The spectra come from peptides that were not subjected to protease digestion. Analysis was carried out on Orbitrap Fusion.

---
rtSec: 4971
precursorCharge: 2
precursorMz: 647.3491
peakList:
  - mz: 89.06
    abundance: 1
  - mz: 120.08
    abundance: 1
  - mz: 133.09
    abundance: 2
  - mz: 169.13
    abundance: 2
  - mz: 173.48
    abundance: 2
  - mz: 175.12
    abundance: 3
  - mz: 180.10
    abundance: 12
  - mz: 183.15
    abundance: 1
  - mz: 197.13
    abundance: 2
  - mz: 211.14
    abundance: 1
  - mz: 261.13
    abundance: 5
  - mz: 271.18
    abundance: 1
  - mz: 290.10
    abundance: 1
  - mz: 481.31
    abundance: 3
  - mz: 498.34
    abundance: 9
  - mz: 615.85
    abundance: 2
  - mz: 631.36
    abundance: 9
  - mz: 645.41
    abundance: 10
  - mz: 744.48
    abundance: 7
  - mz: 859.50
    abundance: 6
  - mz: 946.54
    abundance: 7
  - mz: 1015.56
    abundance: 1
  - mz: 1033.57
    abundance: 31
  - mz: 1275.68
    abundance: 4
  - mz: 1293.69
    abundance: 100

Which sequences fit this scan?
LM[+15.9949]SSDVFPLLR
Confidence: confident, 99%

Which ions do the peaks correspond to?
120.08 [imm(F)], 175.12 [y1+], 197.13 [b2-CH4SO+], 261.13 [b2+], 271.18 [y2-NH3+], 290.10 [int SSD], 481.31 [y4-NH3+], 498.34 [y4+], 645.41 [y5+], 744.48 [y6+], 859.50 [y7+], 946.54 [y8+], 1015.56 [y9-H2O+], 1033.57 [y9+], 1293.69 [precursor+]

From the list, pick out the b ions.
b2.